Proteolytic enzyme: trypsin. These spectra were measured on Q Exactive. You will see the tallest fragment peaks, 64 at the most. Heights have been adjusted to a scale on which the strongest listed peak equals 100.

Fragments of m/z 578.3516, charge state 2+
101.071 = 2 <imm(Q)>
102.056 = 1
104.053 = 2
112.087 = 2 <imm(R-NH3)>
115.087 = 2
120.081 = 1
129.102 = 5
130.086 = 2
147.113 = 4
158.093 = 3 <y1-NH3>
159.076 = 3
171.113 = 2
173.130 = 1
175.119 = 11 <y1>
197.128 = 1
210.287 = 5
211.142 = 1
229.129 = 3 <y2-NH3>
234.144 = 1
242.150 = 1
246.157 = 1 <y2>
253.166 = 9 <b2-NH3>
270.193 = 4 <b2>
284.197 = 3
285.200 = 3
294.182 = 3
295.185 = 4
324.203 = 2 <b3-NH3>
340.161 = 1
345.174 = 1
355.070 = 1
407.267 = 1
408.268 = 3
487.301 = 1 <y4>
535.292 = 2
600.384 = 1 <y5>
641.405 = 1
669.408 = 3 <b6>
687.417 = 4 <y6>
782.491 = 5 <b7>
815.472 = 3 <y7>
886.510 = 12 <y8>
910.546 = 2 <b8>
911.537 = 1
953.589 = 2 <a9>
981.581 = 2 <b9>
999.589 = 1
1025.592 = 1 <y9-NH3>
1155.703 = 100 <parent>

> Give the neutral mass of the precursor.
The m/z less the proton mass (1.00728), all multiplied by 2, is 1154.689 Da.

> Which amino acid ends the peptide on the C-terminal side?
That is arginine (R).

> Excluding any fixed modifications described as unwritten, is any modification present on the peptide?
No, none.

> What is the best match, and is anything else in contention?
LRAQSILQAR [99%]

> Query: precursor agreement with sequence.
The theoretical value, m/z 578.3515, yields a relative error of +0.2 ppm.